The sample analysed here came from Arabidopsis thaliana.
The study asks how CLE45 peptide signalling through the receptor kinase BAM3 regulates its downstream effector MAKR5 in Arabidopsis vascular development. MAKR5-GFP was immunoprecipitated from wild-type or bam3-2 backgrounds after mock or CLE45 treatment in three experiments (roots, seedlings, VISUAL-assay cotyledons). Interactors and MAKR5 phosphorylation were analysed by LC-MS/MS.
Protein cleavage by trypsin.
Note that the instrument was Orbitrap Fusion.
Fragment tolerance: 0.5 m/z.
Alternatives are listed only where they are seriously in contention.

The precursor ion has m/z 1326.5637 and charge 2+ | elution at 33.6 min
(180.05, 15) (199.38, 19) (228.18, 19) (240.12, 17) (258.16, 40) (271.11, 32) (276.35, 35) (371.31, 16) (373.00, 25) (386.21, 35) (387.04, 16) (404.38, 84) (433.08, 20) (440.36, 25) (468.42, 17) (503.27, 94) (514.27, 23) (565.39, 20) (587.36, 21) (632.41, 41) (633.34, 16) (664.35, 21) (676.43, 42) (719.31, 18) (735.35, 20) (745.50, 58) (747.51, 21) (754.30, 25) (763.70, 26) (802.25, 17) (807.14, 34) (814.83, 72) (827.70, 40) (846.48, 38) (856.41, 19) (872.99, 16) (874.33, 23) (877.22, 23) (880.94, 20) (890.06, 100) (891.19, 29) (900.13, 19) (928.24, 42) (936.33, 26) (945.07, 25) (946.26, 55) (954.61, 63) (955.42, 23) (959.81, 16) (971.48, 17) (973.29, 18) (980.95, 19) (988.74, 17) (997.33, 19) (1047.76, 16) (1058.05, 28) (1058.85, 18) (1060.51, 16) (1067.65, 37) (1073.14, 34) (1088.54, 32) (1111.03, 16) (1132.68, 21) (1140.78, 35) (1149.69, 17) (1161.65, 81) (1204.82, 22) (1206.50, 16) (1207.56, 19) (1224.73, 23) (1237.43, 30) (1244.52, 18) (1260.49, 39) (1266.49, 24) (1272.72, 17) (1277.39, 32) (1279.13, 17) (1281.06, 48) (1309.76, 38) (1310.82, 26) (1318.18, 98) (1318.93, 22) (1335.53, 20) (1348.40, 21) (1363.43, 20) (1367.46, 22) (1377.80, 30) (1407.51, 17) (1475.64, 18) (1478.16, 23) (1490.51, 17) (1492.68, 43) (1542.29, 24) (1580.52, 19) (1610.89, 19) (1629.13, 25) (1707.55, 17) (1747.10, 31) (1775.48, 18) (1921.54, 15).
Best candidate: DQESDTSNFHDSETNAELEVQEK
Est. probability: 0.99
Mods: none; Molecular formula: C107H162N30O49; Intensity explained: 26%; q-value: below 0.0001; Organism: Arabidopsis thaliana; Residues the ladder does not order: D1-E3, S4-T6, S7-H10, D11-E13, T14-A16, E22-K23
What each peak is: 276.35 y2 | 404.38 y3 | 503.27 y4 | 632.41 y5 | 745.50 y6 | 1140.78 y20++ | 676.43 b6 | 1161.65 b10 | 1492.68 b13 | 890.06 b16++ | 954.61 b17++ | 1272.72 y11-NH3 | 1610.89 y14-H2O | 1475.64 b13-NH3 | 735.35 a7 | 633.34 y5 13C